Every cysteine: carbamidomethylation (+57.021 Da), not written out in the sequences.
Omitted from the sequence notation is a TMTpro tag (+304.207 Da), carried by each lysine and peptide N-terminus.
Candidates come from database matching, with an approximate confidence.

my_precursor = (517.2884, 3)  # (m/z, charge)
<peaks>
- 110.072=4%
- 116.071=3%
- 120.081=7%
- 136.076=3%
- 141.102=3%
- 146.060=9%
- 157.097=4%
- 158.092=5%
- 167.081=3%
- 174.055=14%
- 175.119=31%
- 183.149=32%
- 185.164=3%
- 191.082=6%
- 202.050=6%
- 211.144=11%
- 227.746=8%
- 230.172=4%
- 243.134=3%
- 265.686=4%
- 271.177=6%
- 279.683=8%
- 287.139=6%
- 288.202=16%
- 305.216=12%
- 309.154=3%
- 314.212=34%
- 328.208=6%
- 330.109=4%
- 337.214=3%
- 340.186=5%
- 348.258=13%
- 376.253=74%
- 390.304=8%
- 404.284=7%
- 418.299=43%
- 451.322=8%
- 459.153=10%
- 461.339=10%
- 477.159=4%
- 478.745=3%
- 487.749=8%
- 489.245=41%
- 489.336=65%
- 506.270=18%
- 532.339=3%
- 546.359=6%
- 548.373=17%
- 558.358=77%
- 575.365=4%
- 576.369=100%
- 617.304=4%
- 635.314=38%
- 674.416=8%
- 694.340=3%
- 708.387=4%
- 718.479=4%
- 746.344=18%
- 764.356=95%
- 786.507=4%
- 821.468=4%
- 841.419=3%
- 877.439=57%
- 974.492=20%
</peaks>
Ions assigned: 158.092 -> y1-NH3, 175.119 -> y1, 183.149 -> int. PL-CO, 211.144 -> int. PL, 243.134 -> int. LE, 271.177 -> y2-NH3, 288.202 -> y2, 305.216 -> intact tag, 309.154 -> y4-H2O++, 340.186 -> int. PLE, 348.258 -> a1, 376.253 -> b1, 459.153 -> int. EEW[Dioxidation]-H2O, 461.339 -> a2, 477.159 -> int. EEW[Dioxidation], 478.745 -> y7-H2O++, 487.749 -> y7++, 489.245 -> y3-NH3, 489.336 -> b2, 506.270 -> y3, 548.373 -> a3, 558.358 -> b3-H2O, 576.369 -> b3, 617.304 -> y4-H2O, 635.314 -> y4, 746.344 -> y5-H2O, 764.356 -> y5, 786.507 -> b5, 877.439 -> y6, 974.492 -> y7
Ranking: {"ALSPLEEW[Dioxidation]LR": 0.90}
PTMs: dioxidation on W8
Chemical formula: C64[13C]7H113N15[15N]2O21
Monoisotopic mass: 1548.8472 Da
Precursor error: -2.5 ppm
Intensity explained: 77%
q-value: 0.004
Protein: Valine--tRNA ligase (VARS1, P26640)
Measured neutral mass: 1548.843 Da

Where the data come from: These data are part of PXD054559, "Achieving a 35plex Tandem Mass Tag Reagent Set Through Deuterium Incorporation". Sample from Homo sapiens. The sample: material: cells. The digest was prepared with trypsin. Method used for fragmentation: HCD.